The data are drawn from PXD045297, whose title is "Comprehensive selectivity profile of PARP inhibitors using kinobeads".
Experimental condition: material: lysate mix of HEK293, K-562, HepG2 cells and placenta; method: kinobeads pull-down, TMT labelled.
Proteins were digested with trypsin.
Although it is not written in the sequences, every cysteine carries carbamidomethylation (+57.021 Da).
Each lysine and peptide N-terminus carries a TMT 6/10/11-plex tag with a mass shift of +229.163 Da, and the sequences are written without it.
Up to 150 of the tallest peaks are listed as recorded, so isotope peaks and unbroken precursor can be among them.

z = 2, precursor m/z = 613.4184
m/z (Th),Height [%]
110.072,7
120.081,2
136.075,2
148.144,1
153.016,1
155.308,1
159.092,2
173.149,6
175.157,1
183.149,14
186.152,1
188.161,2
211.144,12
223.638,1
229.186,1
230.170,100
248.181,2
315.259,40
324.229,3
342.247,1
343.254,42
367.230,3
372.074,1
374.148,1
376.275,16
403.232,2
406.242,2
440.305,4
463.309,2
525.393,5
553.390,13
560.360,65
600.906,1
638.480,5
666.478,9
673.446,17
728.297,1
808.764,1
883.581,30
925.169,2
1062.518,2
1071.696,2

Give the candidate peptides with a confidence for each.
{"LPILPSK": "high, 99%"}

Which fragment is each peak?
183.149 internal PI-CO, 211.144 internal PI, 230.170 tag ion, 315.259 a1, 324.229 internal PIL, 343.254 b1, 376.275 y1, 440.305 b2, 463.309 y2, 525.393 a3, 553.390 b3, 560.360 y3, 638.480 a4, 666.478 b4, 673.446 y4, 883.581 y6

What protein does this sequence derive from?
Tyrosine-protein kinase ABL2 (ABL2, P42684), residues 572 to 578 (not unique: other genes encoding it, 1).

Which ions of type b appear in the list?
b1, b2, b3 and b4.

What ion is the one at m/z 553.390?
The identity of the m/z 553.390 peak is b3: the first 3 residues (LPI), charge 1+.

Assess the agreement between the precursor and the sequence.
The expected m/z is 613.4178, making the error +0.9 ppm.